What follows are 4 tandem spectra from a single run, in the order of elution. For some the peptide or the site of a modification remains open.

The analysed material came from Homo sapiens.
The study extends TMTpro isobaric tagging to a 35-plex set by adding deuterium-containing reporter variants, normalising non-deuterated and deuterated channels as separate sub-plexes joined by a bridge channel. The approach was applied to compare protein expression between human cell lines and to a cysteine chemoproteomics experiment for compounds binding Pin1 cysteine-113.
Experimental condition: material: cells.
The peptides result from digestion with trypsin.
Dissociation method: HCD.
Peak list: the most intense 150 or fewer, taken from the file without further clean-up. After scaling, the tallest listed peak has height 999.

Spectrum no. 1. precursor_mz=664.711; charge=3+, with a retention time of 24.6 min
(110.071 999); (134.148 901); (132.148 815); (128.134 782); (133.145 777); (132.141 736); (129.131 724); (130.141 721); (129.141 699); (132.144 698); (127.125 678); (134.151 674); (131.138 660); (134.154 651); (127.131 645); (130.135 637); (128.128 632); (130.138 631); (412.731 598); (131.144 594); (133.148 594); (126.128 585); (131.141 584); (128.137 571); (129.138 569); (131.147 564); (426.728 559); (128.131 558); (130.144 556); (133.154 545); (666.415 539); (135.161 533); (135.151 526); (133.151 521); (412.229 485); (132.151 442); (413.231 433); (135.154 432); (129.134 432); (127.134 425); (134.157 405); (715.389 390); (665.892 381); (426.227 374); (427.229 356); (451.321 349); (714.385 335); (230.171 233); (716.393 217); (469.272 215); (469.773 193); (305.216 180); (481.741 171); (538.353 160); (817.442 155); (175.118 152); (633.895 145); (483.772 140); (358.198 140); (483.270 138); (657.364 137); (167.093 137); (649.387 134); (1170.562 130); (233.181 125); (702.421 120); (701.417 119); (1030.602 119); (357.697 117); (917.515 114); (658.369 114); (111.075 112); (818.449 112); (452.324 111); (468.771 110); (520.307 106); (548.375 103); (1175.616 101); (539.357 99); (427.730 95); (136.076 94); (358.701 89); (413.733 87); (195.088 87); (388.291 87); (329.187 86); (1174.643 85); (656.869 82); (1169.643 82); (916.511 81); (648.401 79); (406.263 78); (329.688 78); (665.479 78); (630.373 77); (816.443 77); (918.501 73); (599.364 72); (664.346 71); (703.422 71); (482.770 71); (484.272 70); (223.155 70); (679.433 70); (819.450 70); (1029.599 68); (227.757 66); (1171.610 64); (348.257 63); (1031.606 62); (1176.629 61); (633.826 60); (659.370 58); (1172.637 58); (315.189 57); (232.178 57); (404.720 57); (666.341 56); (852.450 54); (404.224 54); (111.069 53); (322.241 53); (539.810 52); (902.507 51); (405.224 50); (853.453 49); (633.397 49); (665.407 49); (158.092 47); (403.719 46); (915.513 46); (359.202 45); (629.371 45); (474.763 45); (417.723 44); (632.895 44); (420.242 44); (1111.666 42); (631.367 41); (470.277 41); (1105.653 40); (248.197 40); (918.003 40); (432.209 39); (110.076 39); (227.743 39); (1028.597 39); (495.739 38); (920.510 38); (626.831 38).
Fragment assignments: 451.321 y1 +K(tmtpro) | 538.353 y2 +S | 701.417 y3 +Y | 816.443 y4 +D | 915.513 y5 +V | 1028.597 y6 +L | 406.263 b1 +(tmtpro)-T | 520.307 b2 +N | 657.364 b3 +H | 329.187 b3++ | 714.385 b4 +G | 357.697 b4++ | 426.227 b5++ +H | 482.770 b6++ +I | 629.371 a3 | 110.071 imm. H | 136.076 imm. Y | 305.216 whole tag | 126.128 tag reporter | 127.125 tag reporter | 127.131 tag reporter | 127.134 tag reporter | 128.128 tag reporter | 128.131 tag reporter | 128.134 tag reporter | 128.137 tag reporter | 129.131 tag reporter | 129.134 tag reporter | 129.138 tag reporter | 129.141 tag reporter | 130.135 tag reporter | 130.138 tag reporter | 130.141 tag reporter | 130.144 tag reporter | 131.138 tag reporter | 131.141 tag reporter | 131.144 tag reporter | 131.147 tag reporter | 132.141 tag reporter | 132.144 tag reporter | 132.148 tag reporter | 132.151 tag reporter | 133.145 tag reporter | 133.148 tag reporter | 133.151 tag reporter | 133.154 tag reporter | 134.148 tag reporter | 134.151 tag reporter | 134.154 tag reporter | 134.157 tag reporter | 135.151 tag reporter | 135.154 tag reporter | 135.161 tag reporter | 111.075 imm. H iso1 | 452.324 y1 iso1 | 539.357 y2 iso1 | 658.369 b3 iso1 | 659.370 b3 iso2
Top hit: (tmtpro)-TNHGHILVDYSK(tmtpro)
Certainty: 99%
Mods: a TMTpro tag on the N-terminus and a TMTpro tag on K12 | Molecular formula: C77[13C]14H144N20[15N]4O25 | Theoretical neutral mass: 1991.1086 Da

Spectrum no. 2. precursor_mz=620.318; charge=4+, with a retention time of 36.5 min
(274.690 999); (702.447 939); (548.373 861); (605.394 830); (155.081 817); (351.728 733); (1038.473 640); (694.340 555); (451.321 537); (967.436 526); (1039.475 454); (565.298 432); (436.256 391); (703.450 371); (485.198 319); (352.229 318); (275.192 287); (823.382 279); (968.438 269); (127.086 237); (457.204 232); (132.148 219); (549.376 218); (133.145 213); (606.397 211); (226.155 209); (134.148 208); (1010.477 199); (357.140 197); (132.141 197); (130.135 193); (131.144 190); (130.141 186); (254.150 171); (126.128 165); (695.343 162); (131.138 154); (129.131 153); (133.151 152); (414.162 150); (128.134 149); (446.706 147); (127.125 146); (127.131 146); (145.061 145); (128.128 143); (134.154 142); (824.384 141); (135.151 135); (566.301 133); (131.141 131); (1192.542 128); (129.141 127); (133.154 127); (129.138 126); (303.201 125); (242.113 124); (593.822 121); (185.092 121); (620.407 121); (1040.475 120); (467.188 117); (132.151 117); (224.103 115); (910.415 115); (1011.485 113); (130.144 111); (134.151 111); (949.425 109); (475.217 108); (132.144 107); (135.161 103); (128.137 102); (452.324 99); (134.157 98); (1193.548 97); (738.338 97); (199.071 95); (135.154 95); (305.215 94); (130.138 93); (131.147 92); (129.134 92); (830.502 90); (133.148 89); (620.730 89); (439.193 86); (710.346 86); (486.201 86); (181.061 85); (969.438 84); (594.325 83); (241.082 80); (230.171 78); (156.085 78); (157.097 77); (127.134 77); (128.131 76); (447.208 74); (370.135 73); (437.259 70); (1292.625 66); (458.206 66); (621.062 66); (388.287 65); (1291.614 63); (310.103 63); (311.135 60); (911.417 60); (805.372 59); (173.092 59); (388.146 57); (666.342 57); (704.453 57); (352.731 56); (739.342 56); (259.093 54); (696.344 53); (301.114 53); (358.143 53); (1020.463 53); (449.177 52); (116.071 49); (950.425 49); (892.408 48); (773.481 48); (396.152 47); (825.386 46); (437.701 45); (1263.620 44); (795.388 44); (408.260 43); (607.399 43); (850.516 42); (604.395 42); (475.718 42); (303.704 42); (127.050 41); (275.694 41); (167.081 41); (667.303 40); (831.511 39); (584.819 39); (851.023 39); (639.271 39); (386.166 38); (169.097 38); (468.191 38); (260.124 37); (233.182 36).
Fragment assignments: 451.321 y1 +K(tmtpro) | 548.373 y2 +P | 274.690 y2++ | 605.394 y3 +G | 303.201 y3++ | 702.447 y4 +P | 351.728 y4++ | 773.481 y5 +A | 830.502 y6 +G | 593.822 y10++ | 436.256 b1 +(tmtpro)-M | 565.298 b2 +E | 694.340 b3 +E | 823.382 b4 +E | 910.415 b5 +S | 967.436 b6 +G | 1038.473 b7 +A | 1192.542 b9 +PG | 1291.614 b10 +V | 584.819 y10-H2O++ | 805.372 b4-H2O | 892.408 b5-H2O | 949.425 b6-H2O | 1020.463 b7-H2O | 408.260 a1 | 666.342 a3 | 795.388 a4 | 1010.477 a7 | 1263.620 a10 | 127.050 int SG-H2O | 127.086 int PG-CO | 145.061 int SG | 155.081 int PG | 157.097 int GV | 167.081 int PS-H2O | 169.097 int AP | 185.092 int PS | 224.103 int PSG-H2O | 241.082 int EE-H2O | 242.113 int PSG | 254.150 int PGV | 259.093 int EE | 301.114 int GN(deam)GA | 357.140 int PSGN(deam) | 414.162 int PSGN(deam)G | 485.198 int PSGN(deam)GA | 305.215 whole tag | 126.128 tag reporter | 127.125 tag reporter | 127.131 tag reporter | 127.134 tag reporter | 128.128 tag reporter | 128.131 tag reporter | 128.134 tag reporter | 128.137 tag reporter | 129.131 tag reporter | 129.134 tag reporter | 129.138 tag reporter | 129.141 tag reporter | 130.135 tag reporter | 130.138 tag reporter | 130.141 tag reporter | 130.144 tag reporter | 131.138 tag reporter | 131.141 tag reporter | 131.144 tag reporter | 131.147 tag reporter | 132.141 tag reporter | 132.144 tag reporter | 132.148 tag reporter | 132.151 tag reporter | 133.145 tag reporter | 133.148 tag reporter | 133.151 tag reporter | 133.154 tag reporter | 134.148 tag reporter | 134.151 tag reporter | 134.154 tag reporter | 134.157 tag reporter | 135.151 tag reporter | 135.154 tag reporter | 135.161 tag reporter | 156.085 int PG iso1 | 275.192 y2++ iso1 | 275.694 y2++ iso2 | 303.704 y3++ iso1 | 352.229 y4++ iso1 | 352.731 y4++ iso2 | 358.143 int PSGN(deam) iso1 | 437.259 b1 iso1 | 452.324 y1 iso1 | 486.201 int PSGN(deam)GA iso1 | 549.376 y2 iso1 | 566.301 b2 iso1 | 594.325 y10++ iso1 | 606.397 y3 iso1 | 607.399 y3 iso2 | 695.343 b3 iso1 | 696.344 b3 iso2 | 703.450 y4 iso1 | 704.453 y4 iso2 | 824.384 b4 iso1 | 825.386 b4 iso2 | 831.511 y6 iso1 | 911.417 b5 iso1 | 950.425 b6-H2O iso1 | 968.438 b6 iso1 | 969.438 b6 iso2 | 1011.485 a7 iso1 | 1039.475 b7 iso1 | 1040.475 b7 iso2 | 1193.548 b9 iso1 | 1292.625 b10 iso1
Top hit: (tmtpro)-MEEESGAPGVPSGN(deam)GAPGPK(tmtpro) isolated at M+1
Certainty: 90%
Mods: a TMTpro tag on the N-terminus, deamidation on N14 and a TMTpro tag on K20 | Molecular formula: C93[13C]14H171N23[15N]4O37S | Theoretical neutral mass: 2476.2401 Da

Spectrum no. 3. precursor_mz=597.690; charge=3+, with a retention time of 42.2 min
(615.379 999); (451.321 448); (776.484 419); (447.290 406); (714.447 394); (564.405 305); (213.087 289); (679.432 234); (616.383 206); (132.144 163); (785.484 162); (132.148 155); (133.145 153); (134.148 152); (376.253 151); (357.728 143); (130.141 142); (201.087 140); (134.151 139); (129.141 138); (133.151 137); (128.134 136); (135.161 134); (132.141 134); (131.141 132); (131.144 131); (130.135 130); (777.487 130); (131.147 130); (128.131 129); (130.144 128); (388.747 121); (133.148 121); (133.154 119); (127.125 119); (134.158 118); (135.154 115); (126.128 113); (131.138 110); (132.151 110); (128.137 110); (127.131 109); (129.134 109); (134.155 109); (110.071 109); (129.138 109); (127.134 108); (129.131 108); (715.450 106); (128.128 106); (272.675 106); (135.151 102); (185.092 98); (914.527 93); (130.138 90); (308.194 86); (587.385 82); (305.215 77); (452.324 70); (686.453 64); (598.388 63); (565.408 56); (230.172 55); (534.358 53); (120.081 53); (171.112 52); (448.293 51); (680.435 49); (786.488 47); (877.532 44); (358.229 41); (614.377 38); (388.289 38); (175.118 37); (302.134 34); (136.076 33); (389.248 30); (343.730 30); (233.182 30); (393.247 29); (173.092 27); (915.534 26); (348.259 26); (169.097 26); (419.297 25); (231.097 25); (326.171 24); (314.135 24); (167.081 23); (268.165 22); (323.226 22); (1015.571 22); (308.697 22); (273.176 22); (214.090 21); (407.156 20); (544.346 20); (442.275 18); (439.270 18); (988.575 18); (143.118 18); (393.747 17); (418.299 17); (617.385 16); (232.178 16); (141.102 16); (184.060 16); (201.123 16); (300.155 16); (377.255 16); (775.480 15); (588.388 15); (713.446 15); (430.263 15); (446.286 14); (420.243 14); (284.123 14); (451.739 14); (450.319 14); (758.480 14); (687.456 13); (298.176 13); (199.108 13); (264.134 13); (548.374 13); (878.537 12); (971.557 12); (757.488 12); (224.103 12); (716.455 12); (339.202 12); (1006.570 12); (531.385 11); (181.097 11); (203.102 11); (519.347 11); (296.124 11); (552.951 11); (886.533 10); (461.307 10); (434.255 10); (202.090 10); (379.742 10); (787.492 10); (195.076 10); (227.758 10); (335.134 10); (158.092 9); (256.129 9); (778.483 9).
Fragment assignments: 451.321 y1 +K(tmtpro) | 564.405 y2 +I | 679.432 y3 +D | 776.484 y4 +P | 388.747 y4++ | 877.532 y5 +T | 439.270 y5++ | 1006.570 y6 +E | 376.253 b1 +(tmtpro)-A | 447.290 b2 +A | 544.346 b3 +P | 615.379 b4 +A | 714.447 b5 +V | 785.484 b6 +A | 914.527 b7 +E | 1015.571 b8 +T | 758.480 y4-H2O | 379.742 y4-H2O++ | 430.263 y5-H2O++ | 348.259 a1 | 419.297 a2 | 587.385 a4 | 686.453 a5 | 757.488 a6 | 886.533 a7 | 141.102 int AP-CO | 143.118 int AV-CO | 169.097 int AP | 171.112 int AV | 173.092 int AE-CO | 181.097 int TP-H2O | 185.092 int PD-CO | 199.108 int TP | 201.087 int AE | 203.102 int ET-CO | 213.087 int PD | 231.097 int ET | 268.165 int PAV | 284.123 int AET-H2O | 296.124 int TPD-H2O | 300.155 int VAE | 302.134 int AET | 314.135 int TPD | 326.171 int PDI | 339.202 int APAV | 305.215 whole tag | 126.128 tag reporter | 127.125 tag reporter | 127.131 tag reporter | 127.134 tag reporter | 128.128 tag reporter | 128.131 tag reporter | 128.134 tag reporter | 128.137 tag reporter | 129.131 tag reporter | 129.134 tag reporter | 129.138 tag reporter | 129.141 tag reporter | 130.135 tag reporter | 130.138 tag reporter | 130.141 tag reporter | 130.144 tag reporter | 131.138 tag reporter | 131.141 tag reporter | 131.144 tag reporter | 131.147 tag reporter | 132.141 tag reporter | 132.144 tag reporter | 132.148 tag reporter | 132.151 tag reporter | 133.145 tag reporter | 133.148 tag reporter | 133.151 tag reporter | 133.154 tag reporter | 134.148 tag reporter | 134.151 tag reporter | 134.155 tag reporter | 134.158 tag reporter | 135.151 tag reporter | 135.154 tag reporter | 135.161 tag reporter | 202.090 int AE iso1 | 214.090 int PD iso1 | 377.255 b1 iso1 | 389.248 y4++ iso1 | 448.293 b2 iso1 | 452.324 y1 iso1 | 565.408 y2 iso1 | 588.388 a4 iso1 | 616.383 b4 iso1 | 617.385 b4 iso2 | 680.435 y3 iso1 | 687.456 a5 iso1 | 715.450 b5 iso1 | 716.455 b5 iso2 | 777.487 y4 iso1 | 778.483 y4 iso2 | 786.488 b6 iso1 | 787.492 b6 iso2 | 878.537 y5 iso1 | 915.534 b7 iso1
Top hit: (tmtpro)-AAPAVAETPDIK(tmtpro)
Certainty: 99%
Mods: a TMTpro tag on the N-terminus and a TMTpro tag on K12 | Molecular formula: C68[13C]14H137N15[15N]4O24 | Theoretical neutral mass: 1790.0435 Da

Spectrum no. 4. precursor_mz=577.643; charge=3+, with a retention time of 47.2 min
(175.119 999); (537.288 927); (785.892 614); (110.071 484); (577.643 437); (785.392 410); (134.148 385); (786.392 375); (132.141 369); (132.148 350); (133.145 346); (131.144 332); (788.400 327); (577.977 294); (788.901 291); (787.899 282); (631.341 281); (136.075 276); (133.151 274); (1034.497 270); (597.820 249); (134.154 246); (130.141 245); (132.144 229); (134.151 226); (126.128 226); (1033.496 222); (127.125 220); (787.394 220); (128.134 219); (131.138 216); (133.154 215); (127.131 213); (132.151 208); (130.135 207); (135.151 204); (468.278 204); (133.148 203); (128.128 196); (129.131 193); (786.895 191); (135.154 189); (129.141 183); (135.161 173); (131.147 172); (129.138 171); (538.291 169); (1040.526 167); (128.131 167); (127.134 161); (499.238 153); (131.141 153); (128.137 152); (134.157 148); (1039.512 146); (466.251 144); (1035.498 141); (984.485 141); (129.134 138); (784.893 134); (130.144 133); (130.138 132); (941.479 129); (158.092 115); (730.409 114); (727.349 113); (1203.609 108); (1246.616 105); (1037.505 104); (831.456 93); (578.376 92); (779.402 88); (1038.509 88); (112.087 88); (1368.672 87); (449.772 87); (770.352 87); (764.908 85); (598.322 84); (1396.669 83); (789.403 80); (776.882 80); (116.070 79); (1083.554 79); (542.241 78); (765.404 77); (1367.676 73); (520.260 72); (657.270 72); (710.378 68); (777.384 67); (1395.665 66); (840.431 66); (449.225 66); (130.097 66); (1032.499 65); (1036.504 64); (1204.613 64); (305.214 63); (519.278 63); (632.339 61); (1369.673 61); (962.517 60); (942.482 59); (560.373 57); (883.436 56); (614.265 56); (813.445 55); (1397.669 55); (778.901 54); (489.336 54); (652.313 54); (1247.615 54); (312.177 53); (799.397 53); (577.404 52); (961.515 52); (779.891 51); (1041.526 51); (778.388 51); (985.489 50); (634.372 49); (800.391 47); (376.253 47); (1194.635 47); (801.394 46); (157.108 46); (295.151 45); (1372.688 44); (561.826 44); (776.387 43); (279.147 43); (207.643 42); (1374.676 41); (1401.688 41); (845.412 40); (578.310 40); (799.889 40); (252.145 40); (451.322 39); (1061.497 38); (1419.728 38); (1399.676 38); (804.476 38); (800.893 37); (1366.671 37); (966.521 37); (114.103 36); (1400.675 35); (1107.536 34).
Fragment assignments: no ion series assigned
Top hit: unidentified